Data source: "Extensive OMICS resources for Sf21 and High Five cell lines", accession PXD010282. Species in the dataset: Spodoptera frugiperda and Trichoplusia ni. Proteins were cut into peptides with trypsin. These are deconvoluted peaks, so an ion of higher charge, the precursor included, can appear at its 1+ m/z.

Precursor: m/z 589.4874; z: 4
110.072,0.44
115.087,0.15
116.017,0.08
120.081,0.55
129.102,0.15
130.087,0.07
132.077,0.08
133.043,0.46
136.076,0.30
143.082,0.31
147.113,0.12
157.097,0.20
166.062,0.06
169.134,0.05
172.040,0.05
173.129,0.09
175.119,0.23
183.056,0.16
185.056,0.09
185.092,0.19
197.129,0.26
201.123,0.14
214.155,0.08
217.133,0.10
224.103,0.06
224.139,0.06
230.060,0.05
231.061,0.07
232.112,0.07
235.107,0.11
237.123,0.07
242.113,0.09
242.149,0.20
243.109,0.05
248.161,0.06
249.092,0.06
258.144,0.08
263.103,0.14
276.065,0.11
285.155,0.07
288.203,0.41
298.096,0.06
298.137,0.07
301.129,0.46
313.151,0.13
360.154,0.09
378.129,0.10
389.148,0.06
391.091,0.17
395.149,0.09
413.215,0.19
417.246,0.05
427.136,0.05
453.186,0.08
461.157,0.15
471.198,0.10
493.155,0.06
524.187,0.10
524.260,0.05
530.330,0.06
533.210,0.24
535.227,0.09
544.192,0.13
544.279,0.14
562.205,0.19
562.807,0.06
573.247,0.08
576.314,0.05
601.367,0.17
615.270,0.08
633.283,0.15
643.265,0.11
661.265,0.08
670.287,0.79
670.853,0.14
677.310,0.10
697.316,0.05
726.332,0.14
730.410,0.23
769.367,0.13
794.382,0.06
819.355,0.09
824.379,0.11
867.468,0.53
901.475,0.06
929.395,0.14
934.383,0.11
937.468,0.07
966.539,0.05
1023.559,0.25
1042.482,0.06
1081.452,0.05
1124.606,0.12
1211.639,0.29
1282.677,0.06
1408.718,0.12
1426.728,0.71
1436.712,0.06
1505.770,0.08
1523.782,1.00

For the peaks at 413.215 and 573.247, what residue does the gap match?
The distance between the peaks is 160.032, which fits the residue mass of cysteine (C) with carbamidomethylation, 160.031.

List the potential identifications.
- YHC(+57.02)TVC(+57.02)DDFDLC(+57.02)VPC(+57.02)HEK	secure

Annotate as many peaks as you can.
110.072 → H immonium
120.081 → F immonium
129.102 → y1-H2O
130.087 → y1-NH3
133.043 → C(cam) immonium
136.076 → Y immonium
147.113 → y1
224.103 → y5+++
258.144 → y2-H2O
301.129 → b2
378.129 → int(DDF)
389.148 → int(DLC(+57.02))
391.091 → int(C(+57.02)DD)
395.149 → int(PC(+57.02)H)
413.215 → y3
427.136 → int(C(+57.02)HE)
461.157 → b3
493.155 → int(DDFD)
544.192 → b4-H2O
562.205 → b4
573.247 → y4
643.265 → b5-H2O
769.367 → y6
929.395 → y7
1042.482 → y8